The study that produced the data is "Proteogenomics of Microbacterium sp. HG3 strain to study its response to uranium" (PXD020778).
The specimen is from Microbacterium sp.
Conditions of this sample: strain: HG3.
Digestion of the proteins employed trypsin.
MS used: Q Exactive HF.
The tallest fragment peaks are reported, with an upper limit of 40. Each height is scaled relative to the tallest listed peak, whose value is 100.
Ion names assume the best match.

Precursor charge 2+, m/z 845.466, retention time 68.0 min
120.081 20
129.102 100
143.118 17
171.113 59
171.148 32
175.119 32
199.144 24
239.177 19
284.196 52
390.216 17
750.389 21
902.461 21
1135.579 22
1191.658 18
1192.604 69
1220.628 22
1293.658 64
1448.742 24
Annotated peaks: {"1192.604": "y13", "1293.658": "y14", "171.113": "b2", "284.196": "b3", "175.119": "y1", "1135.579": "y12", "750.389": "y7", "120.081": "imm F", "143.118": "a2"}
Match: VAIITGGASGIGFATAQR
How sure: 90%
Could also be: none found
Monoisotopic mass: 1688.9210 Da
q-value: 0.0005
Precursor neutral mass: 1688.917 Da